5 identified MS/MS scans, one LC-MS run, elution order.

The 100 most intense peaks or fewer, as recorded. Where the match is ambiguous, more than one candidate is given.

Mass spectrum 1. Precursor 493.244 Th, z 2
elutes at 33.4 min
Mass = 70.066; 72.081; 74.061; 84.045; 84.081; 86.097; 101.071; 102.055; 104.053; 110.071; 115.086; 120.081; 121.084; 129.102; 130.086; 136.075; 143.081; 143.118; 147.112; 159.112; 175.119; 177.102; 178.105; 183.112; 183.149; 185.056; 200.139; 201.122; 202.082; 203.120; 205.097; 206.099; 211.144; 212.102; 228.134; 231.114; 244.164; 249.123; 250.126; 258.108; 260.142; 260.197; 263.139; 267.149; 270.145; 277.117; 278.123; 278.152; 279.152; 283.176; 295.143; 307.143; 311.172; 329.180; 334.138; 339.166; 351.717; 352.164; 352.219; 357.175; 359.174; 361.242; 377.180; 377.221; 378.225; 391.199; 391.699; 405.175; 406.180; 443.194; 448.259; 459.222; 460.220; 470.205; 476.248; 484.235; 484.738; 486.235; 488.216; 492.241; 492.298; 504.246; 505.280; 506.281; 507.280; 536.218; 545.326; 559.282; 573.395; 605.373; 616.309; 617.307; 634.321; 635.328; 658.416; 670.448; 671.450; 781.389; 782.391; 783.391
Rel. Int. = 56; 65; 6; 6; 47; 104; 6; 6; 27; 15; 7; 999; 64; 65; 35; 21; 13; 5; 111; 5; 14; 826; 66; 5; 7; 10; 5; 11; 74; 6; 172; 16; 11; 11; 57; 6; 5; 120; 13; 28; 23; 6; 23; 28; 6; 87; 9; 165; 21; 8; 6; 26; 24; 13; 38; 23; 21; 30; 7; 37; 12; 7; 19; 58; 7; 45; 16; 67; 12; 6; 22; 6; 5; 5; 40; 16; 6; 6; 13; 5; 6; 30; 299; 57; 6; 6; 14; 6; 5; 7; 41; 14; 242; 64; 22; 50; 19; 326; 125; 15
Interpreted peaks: 120.081 [Imm-F] | 177.102 [a2] | 781.389 [y7] | 505.280 [y5] | 634.321 [y6] | 205.097 [b2] | 278.152 [y2] | 782.391 [y7 13C] | 249.123 [int. FE-CO] | 147.112 [y1] | 277.117 [int. FE] | 405.175 [int. FEGA] | 178.105 [a2 13C] | 129.102 [y1-H2O] | 72.081 [Imm-V] | 121.084 [Imm-F 13C] | 635.328 [y6 13C] | 377.221 [y3] | 506.281 [y5 13C] | 228.134 [int. GAV] | 84.081 [Imm-K-NH3] | 391.199 [y7^2] | 616.309 [y6-H2O] | 334.138 [int. FEG] | 357.175 [int. EGAV] | 130.086 [y1-NH3] | 352.164 [b3] | 258.108 [int. EGA] | 267.149 [int. FF-CO] | 104.053 [Imm-M] | 260.142 [y2-H2O] | 448.259 [y4] | 279.152 [y2 13C] | 206.099 [b2 13C] | 484.235 [p-H2O^2] | 391.699 [y7^2 13C] | 783.391 [y7 13C2] | 617.307 [y6-H2O 13C] | 250.126 [int. FE-CO 13C] | 359.174 [int. GAVM] | 406.180 [int. FEGA 13C] | 278.123 [int. FE 13C] | 378.225 [y3 13C] | 507.280 [y5 13C2] | 84.045 [Imm-E-H2O] | 484.738 [p-H2O^2 13C] | 295.143 [int. FF] | 231.114 [int. VM] | 102.055 [Imm-E] | 203.120 [int. VM-CO]
Proposed peptide: GFFEGAVMK (99%)
Modifications: none | Bonds covered: 7 of 8

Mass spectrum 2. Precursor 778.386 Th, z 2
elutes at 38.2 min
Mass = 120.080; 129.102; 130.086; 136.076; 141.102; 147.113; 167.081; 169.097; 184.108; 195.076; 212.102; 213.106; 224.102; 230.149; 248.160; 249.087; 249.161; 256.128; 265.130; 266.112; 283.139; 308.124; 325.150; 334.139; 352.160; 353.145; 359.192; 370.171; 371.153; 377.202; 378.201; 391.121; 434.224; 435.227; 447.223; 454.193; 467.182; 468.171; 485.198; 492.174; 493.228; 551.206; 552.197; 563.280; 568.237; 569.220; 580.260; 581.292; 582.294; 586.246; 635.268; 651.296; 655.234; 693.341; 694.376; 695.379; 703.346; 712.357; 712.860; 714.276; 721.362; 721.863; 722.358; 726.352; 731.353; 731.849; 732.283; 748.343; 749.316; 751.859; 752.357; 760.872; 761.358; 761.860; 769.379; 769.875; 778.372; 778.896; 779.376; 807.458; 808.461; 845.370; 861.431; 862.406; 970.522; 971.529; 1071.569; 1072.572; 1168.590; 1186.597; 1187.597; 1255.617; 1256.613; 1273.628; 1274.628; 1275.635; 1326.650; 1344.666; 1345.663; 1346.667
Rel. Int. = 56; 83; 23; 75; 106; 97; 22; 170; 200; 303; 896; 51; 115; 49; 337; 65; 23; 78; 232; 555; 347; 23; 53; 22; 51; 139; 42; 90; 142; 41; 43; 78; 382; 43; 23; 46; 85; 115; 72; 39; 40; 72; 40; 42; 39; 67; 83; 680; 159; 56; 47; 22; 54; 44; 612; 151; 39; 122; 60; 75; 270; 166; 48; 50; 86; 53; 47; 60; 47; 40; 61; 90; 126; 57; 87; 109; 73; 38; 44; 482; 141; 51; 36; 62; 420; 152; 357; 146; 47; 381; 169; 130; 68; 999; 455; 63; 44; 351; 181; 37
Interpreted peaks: 1273.628 [y11] | 212.102 [b2] | 581.292 [y5] | 694.376 [y6] | 266.112 [b3-NH3] | 807.458 [y7] | 1274.628 [y11 13C] | 970.522 [y8] | 434.224 [y4] | 1186.597 [y10] | 1071.569 [y9] | 1344.666 [y12] | 283.139 [b3] | 248.160 [y2] | 195.076 [b2-NH3] | 721.362 [y13^2] | 265.130 [b3-H2O] | 184.108 [a2] | 1345.663 [y12 13C] | 169.097 [int. PA] | 1187.597 [y10 13C] | 721.863 [y13^2 13C] | 582.294 [y5 13C] | 971.529 [y8 13C] | 695.379 [y6 13C] | 1072.572 [y9 13C] | 371.153 [int. PASD] | 808.461 [y7 13C] | 353.145 [b4-NH3] | 1255.617 [y11-H2O] | 712.357 [y13-H2O^2] | 468.171 [b5-NH3] | 769.875 [p-NH3^2] | 141.102 [int. PA-CO] | 147.113 [y1] | 370.171 [b4] | 769.379 [p-H2O^2] | 129.102 [y1-H2O] | 256.128 [int. PAS] | 136.076 [Imm-Y] | 485.198 [b5] | 1256.613 [y11-H2O 13C] | 569.220 [b6-NH3] | 1275.635 [y11 13C2] | 712.860 [y13-H2O^2 13C] | 586.246 [b6] | 120.080 [Imm-F] | 352.160 [b4-H2O] | 213.106 [b2 13C] | 845.370 [b8-NH3] | 230.149 [y2-H2O] | 722.358 [y13^2 13C2] | 1168.590 [y10-H2O] | 635.268 [int. PASDTY] | 732.283 [b7-NH3] | 1326.650 [y12-H2O] | 378.201 [int. TYI] | 435.227 [y4 13C] | 359.192 [y3-H2O] | 563.280 [y5-H2O] | 377.202 [y3] | 493.228 [int. DTYI] | 568.237 [b6-H2O] | 1346.667 [y12 13C2] | 249.161 [y2 13C] | 447.223 [int. IFGE] | 130.086 [y1-NH3] | 334.139 [int. FGE]
Proposed peptide: NPASDTYIIFGETK (99%)
Modifications: none | Bonds covered: 13 of 13

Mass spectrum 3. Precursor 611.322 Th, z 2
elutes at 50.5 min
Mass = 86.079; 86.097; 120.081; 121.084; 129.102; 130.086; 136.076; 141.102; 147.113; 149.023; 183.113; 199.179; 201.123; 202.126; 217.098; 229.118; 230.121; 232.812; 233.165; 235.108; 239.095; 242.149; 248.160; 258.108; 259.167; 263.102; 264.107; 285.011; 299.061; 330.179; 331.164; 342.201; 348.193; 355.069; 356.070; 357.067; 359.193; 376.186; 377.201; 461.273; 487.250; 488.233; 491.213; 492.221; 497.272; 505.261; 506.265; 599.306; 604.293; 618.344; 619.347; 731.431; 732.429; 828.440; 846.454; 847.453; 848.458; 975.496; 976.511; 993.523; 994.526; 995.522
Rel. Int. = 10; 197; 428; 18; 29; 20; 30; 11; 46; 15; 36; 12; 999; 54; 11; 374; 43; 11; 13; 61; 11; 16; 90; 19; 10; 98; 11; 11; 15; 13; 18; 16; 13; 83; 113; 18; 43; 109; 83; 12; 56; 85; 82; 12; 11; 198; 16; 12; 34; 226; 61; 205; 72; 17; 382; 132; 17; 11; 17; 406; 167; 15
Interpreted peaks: 201.123 [a2] | 120.081 [Imm-F] | 993.523 [y8] | 846.454 [y7] | 229.118 [b2] | 618.344 [y5] | 731.431 [y6] | 505.261 [y4] | 86.097 [Imm-L/I] | 994.526 [y8 13C] | 847.453 [y7 13C] | 376.186 [b3] | 263.102 [int. FD] | 248.160 [y2] | 488.233 [y4-NH3] | 377.201 [y3] | 491.213 [b4] | 732.429 [y6 13C] | 235.108 [int. FD-CO] | 619.347 [y5 13C] | 487.250 [y4-H2O] | 202.126 [a2 13C] | 147.113 [y1] | 359.193 [y3-H2O] | 230.121 [b2 13C] | 604.293 [b5] | 129.102 [y1-H2O] | 130.086 [y1-NH3] | 258.108 [int. QE] | 121.084 [Imm-F 13C] | 848.458 [y7 13C2] | 828.440 [y7-H2O] | 506.265 [y4 13C] | 342.201 [int. DLI] | 242.149 [int. IQ] | 995.522 [y8 13C2] | 348.193 [a3] | 492.221 [b4 13C] | 264.107 [int. FD 13C]
Proposed peptide: DLFDLIQETK (99%)
Modifications: none | Bonds covered: 8 of 9

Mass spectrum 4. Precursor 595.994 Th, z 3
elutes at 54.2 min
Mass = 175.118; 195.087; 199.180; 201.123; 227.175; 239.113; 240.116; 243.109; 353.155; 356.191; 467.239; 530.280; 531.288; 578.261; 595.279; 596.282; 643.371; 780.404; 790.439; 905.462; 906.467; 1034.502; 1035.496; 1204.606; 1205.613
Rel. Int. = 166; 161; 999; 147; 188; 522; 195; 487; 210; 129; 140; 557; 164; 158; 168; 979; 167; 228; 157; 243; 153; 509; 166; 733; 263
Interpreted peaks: 199.180 [a2] | 1204.606 [y10] | 530.280 [y4] | 1034.502 [y8] | 243.109 [int. GGQ] | 1205.613 [y10 13C] | 905.462 [y7] | 780.404 [y14^2] | 227.175 [b2] | 643.371 [y5] | 175.118 [y1] | 1035.496 [y8 13C] | 531.288 [y4 13C] | 790.439 [y6] | 906.467 [y7 13C] | 356.191 [int. LGGQ]
Proposed peptide: LLGGQIGLEDFIFAHR (99%)
Modifications: none | Bonds covered: 8 of 15

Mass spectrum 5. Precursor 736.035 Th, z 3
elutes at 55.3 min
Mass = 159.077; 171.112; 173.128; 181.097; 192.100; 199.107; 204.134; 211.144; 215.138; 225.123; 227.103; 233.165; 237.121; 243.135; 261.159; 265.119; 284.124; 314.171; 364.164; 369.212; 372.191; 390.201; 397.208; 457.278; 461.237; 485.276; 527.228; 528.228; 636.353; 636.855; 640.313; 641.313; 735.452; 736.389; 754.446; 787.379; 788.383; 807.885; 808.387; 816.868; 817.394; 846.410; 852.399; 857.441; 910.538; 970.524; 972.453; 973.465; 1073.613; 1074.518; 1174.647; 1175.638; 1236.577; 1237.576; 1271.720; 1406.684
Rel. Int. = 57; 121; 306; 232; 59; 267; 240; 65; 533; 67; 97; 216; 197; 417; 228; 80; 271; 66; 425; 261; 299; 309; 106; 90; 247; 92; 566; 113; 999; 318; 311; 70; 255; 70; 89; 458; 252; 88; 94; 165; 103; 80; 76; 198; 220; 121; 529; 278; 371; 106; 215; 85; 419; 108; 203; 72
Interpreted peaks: 527.228 [y4] | 215.138 [a2] | 972.453 [y8] | 787.379 [y6] | 364.164 [y3] | 1236.577 [y10] | 243.135 [b2] | 640.313 [y5] | 390.201 [b3] | 372.191 [b3-H2O] | 973.465 [y8 13C] | 284.124 [int. PEG] | 199.107 [int. PE-CO] | 788.383 [y6 13C] | 204.134 [y2] | 261.159 [int. LF] | 233.165 [int. LF-CO] | 857.441 [b8] | 237.121 [int. YT-CO] | 970.524 [b9] | 171.112 [int. GI] | 528.228 [y4 13C] | 1237.576 [y10 13C] | 397.208 [int. PEGI] | 227.103 [int. PE] | 808.387 [y14-H2O^2 13C] | 485.276 [b4-H2O] | 807.885 [y14-H2O^2] | 265.119 [int. YT] | 852.399 [y15^2] | 1406.684 [y12] | 641.313 [y5 13C] | 225.123 [b2-H2O] | 159.077 [int. TG]
Proposed peptide: ELFIAPEGIYTGQFLYC(cam)GK (99%)
Modifications: carbamidomethylation on C17 | Bonds covered: 12 of 18

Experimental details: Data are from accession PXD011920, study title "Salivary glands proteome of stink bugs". Comparative proteomics of salivary glands from two phytophagous stink bugs, the invasive brown marmorated stink bug and the native southern green stink bug, to characterise salivary proteins potentially involved in plant-insect interactions. Salivary glands were dissected from mature females of each species and analysed by LC-MS/MS. Sample conditions: material: salivary glands (mature females); extract: soluble protein, trypsin digest. For digestion, trypsin was used. Source instrument: Q Exactive Plus.